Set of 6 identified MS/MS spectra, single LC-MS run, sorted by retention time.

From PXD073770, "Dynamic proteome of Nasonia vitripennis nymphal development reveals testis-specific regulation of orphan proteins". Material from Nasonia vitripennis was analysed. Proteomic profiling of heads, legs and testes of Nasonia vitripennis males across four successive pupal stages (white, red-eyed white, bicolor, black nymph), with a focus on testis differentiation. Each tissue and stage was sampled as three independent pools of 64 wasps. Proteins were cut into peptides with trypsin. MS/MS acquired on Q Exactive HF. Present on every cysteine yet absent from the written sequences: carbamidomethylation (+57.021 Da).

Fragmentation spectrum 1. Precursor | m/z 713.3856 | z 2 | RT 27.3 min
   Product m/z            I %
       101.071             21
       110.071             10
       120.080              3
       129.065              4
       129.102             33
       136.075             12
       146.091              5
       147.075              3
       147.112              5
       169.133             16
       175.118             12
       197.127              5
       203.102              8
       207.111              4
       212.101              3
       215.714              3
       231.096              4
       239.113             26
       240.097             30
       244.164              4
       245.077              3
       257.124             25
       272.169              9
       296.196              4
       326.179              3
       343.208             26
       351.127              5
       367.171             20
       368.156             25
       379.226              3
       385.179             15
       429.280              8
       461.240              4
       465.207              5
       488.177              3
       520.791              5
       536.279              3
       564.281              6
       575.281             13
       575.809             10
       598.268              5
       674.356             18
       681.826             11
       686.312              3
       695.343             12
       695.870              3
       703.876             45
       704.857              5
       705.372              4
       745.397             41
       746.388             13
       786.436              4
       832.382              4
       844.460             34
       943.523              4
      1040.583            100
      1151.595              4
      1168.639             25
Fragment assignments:
ion	m/z
y1 +R	175.118
y4 +SAQ	461.240
y5 +N	575.281
y6 +V	674.356
y7 +A	745.397
y8 +V	844.460
y9 +V	943.523
y10 +P	1040.583
y10++	520.791
y11 +Q	1168.639
b2 +QQ	257.124
b3 +Q	385.179
y11-NH3	1151.595
y11-H2O++	575.809
b2-H2O	239.113
b2-NH3	240.097
b3-H2O	367.171
b3-NH3	368.156
b4-NH3	465.207
b5-NH3	564.281
a1	101.071
precursor-H2O++	703.876
int(PV-CO)	169.133
int(PV)	197.127
int(PVV)	296.196
Proposed sequence: QQQPVVAVNSAQR via the M+1 peak (99%)
Elemental formula: C59H101N21O20 | Explained intensity: 69% | Backbone bonds with an ion: 9 of 12

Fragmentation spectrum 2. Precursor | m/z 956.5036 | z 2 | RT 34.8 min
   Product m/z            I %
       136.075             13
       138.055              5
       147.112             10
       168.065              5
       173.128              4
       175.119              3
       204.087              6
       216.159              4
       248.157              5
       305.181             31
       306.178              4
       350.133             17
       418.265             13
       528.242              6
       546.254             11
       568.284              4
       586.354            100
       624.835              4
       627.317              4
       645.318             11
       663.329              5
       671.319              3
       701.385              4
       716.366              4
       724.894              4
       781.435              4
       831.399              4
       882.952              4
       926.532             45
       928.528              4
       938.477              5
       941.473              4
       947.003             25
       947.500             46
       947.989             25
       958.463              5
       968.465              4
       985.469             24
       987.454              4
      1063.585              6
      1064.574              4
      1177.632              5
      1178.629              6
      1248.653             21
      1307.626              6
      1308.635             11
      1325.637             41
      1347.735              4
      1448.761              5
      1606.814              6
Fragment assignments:
ion	m/z
y1 +K	147.112
y2 +T	248.157
y3 +G	305.181
y4 +I	418.265
y6 +PA	586.354
y7 +D	701.385
y9 +PK	926.532
y10 +H	1063.585
y11 +N	1177.632
y12 +A	1248.653
y12++	624.835
y13 +V	1347.735
y14 +T	1448.761
y14++	724.894
y15++ +L	781.435
b3 +EGY	350.133
b6 +LTV	663.329
b9 +ANH	985.469
b12 +PKD	1325.637
b15 +PAI	1606.814
b17++ +GT	882.952
b5-H2O	546.254
b6-H2O	645.318
b7-H2O	716.366
b12-H2O	1307.626
b12-NH3	1308.635
precursor-H2O++	947.003
Y immonium	136.075
precursor-H2O++ 13C	947.500
y11 13C	1178.629
Proposed sequence: EGYLTVANHPKDPAIGTK via the M+1 peak (99%)
Elemental formula: C85H135N23O27 | Explained intensity: 83% | Backbone bonds with an ion: 13 of 17 | Species: Nasonia vitripennis

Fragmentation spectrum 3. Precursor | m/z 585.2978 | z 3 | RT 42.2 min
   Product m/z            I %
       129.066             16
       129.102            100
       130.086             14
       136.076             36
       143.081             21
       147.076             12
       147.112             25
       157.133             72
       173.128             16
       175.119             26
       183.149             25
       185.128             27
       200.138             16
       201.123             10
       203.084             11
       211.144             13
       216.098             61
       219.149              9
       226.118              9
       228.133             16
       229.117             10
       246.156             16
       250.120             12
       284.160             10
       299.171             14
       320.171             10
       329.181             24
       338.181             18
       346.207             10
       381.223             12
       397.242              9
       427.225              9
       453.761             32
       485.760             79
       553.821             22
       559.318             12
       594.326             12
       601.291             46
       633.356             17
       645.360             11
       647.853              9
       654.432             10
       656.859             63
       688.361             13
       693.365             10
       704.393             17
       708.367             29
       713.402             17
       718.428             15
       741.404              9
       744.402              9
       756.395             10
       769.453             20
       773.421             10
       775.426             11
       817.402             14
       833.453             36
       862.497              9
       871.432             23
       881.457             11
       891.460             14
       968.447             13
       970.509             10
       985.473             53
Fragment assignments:
ion	m/z
y1 +K	147.112
y6	633.356
y7 +A	704.393
y8 +A	775.426
b5	559.318
b6 +E	688.361
b7 +E	817.402
y1-H2O	129.102
y1-NH3	130.086
Proposed sequence: TRSTLEECAATALNSK via the M+2 peak (90%)
Elemental formula: C70H122N22O28S | Explained intensity: 16% | Backbone bonds with an ion: 7 of 15 | Species: Nasonia vitripennis

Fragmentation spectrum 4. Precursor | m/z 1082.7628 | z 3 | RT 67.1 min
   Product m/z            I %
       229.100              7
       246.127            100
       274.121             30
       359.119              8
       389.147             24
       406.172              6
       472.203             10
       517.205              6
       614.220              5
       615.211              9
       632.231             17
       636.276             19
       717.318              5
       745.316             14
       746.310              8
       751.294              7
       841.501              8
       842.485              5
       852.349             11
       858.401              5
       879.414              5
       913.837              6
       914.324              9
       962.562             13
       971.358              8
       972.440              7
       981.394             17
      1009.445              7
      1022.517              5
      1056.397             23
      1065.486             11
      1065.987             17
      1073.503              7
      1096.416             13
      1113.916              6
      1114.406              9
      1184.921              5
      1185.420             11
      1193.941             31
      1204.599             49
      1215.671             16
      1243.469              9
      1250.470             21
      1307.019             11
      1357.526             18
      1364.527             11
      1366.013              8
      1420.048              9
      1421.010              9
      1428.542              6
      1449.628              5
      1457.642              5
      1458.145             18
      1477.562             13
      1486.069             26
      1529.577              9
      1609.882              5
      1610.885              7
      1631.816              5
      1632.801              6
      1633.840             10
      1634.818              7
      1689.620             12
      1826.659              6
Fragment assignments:
ion	m/z
y5	636.276
y6 +D	751.294
y7 +T	852.349
y8 +E	981.394
y9 +D	1096.416
y11 +NF	1357.526
y13 +GD	1529.577
y14 +C	1689.620
y15 +H	1826.659
y15++	913.837
y16++ +D	971.358
y18++ +GI	1056.397
y19++ +D	1113.916
y20++ +C	1193.941
y21++ +I	1250.470
y22++ +L	1307.019
y23++ +D	1364.527
y24++ +Q	1428.542
y25++ +D	1486.069
b2 +CI	274.121
b3 +D	389.147
b4 +Q	517.205
b5 +D	632.231
b6 +L	745.316
b7 +I	858.401
y20-H2O++	1184.921
y20-NH3++	1185.420
y24-NH3++	1420.048
y25-NH3++	1477.562
b5-H2O	614.220
b5-NH3	615.211
a2	246.127
a6	717.318
int(DQD)	359.119
int(IDQD)	472.203
Proposed sequence: CIDQDLICDGIDHCGDNFDETDCTAER via the M+2 peak (99%)
Elemental formula: C127H194N38O54S4 | Explained intensity: 65% | Backbone bonds with an ion: 18 of 26 | Species: Nasonia vitripennis

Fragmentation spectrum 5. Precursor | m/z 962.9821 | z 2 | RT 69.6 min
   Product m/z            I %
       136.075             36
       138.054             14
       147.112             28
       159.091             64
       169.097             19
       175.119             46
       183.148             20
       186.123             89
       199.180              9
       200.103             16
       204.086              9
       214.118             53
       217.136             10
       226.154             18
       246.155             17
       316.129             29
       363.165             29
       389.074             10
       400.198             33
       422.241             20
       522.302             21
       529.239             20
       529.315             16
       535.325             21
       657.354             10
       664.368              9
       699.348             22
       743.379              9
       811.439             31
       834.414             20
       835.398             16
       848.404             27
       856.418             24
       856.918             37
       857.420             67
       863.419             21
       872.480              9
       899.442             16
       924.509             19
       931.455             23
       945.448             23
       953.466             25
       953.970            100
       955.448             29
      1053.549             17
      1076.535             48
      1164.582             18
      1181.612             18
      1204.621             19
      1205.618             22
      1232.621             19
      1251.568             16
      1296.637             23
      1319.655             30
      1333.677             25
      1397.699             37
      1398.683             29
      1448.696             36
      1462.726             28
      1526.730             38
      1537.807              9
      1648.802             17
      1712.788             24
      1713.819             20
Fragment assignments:
ion	m/z
y1 +R	175.119
y2 +A	246.155
y7	834.414
y9 +IE	1076.535
y10 +K	1204.621
y11 +D	1319.655
y12 +E	1448.696
b2 +QA	200.103
b3 +Y	363.165
b7	848.404
y8-H2O	945.448
precursor-H2O++	953.466
precursor-NH3++	953.970
Y immonium	136.075
y10 13C	1205.618
Proposed sequence: QAYLEDKIENELMTAR via the M+1 peak (99%)
Elemental formula: C82H134N22O29S | Explained intensity: 29% | Backbone bonds with an ion: 9 of 15 | Species: Nasonia vitripennis

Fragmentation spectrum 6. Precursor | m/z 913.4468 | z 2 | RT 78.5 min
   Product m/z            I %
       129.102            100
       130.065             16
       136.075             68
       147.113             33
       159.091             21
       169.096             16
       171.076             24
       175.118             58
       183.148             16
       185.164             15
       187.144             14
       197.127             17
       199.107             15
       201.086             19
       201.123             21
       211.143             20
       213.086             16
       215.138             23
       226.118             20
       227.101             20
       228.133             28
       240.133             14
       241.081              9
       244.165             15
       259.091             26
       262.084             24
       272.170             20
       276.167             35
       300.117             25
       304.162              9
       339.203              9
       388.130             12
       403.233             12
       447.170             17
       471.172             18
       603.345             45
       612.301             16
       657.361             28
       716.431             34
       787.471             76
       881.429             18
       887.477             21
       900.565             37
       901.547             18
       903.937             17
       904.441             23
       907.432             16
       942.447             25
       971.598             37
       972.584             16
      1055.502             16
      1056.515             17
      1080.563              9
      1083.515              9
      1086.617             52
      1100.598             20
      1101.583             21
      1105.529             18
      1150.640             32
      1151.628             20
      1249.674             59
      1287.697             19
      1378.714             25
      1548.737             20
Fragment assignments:
ion	m/z
y1 +R	175.118
y2 +E	304.162
y3 +V	403.233
y5 +TV	603.345
y6 +I	716.431
y7 +A	787.471
y8 +L	900.565
y9 +A	971.598
y10 +D	1086.617
y11 +Y	1249.674
y12 +E	1378.714
b4	447.170
b2-H2O	171.076
b3-H2O	300.117
precursor-H2O++	903.937
precursor-NH3++	904.441
Y immonium	136.075
Proposed sequence: STEEEYDALAITVVER via the M+1 peak (99%)
Elemental formula: C78H125N19O31 | Explained intensity: 39% | Backbone bonds with an ion: 11 of 15